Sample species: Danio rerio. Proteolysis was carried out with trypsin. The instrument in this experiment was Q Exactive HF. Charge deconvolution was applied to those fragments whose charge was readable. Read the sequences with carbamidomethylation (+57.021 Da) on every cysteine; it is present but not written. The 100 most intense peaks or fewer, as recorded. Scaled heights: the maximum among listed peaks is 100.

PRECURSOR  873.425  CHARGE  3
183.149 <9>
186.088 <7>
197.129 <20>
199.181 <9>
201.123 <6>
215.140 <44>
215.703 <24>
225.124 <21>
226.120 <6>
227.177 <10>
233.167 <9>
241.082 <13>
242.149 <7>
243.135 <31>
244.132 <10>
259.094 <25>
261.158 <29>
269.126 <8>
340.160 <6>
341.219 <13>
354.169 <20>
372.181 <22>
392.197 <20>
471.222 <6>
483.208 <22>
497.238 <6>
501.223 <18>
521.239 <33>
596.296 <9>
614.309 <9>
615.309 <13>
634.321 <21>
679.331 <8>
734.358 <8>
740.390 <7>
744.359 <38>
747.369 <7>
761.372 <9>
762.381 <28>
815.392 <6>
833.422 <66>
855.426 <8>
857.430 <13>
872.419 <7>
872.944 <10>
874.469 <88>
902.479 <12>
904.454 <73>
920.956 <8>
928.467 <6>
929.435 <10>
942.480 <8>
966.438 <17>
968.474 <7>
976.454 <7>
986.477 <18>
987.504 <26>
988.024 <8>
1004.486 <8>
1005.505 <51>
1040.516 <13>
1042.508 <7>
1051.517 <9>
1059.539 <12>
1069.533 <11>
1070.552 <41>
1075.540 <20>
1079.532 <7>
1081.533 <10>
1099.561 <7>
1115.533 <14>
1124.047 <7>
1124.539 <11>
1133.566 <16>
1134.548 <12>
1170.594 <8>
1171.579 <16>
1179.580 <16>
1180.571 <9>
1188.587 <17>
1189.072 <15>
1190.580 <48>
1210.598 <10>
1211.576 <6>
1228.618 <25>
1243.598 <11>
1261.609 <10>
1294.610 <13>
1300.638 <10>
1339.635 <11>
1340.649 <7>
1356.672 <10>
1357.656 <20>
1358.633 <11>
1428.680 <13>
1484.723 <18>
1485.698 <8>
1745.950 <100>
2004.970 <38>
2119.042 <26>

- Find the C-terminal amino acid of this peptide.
  Lysine, K.

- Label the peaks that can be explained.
  internal AGG (186.088), internal IS (201.123), a2 (215.140), b2-18 (225.124), internal EE-18 (241.082), internal QI (242.149), b2 (243.135), y2-17 (244.132), internal EE (259.094), y2 (261.158), b3-18 (354.169), b3 (372.181), y3 (392.197), b4-18 (483.208), b4 (501.223), y4 (521.239), b5-18 (596.296), b5 (614.309), y5 (634.321), b11(2+) (679.331), b13-18(2+) (734.358), y6-18 (744.359), y6 (762.381), y7-18 (815.392), y7 (833.422), y8 (904.454), b8-18 (968.474), b8 (986.477), y9-18 (987.504), y9 (1005.505), b20-18(2+) (1040.516), y20(2+) (1059.539), b9-18 (1081.533), b9 (1099.561), y11-18 (1115.533), y21(2+) (1124.047), y21(2+)+i (1124.539), y11 (1133.566), b22(2+) (1179.580), y22(2+) (1188.587), y12 (1190.580), b10-18 (1210.598), b10-17 (1211.576), b10 (1228.618), y13-18 (1243.598), y13 (1261.609), b11-18 (1339.635), b11-18+i (1340.649), b11 (1357.656), b12 (1428.680), b13 (1485.698), y19 (2004.970)

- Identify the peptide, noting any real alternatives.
  ELEEISERLEEAGGATAAQIEMNK [confident]

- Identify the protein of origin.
  Myosin-7 (LOC100329748, A0AC58ISS6), residues 1146 to 1169; the same sequence is also encoded elsewhere (other genes: 17).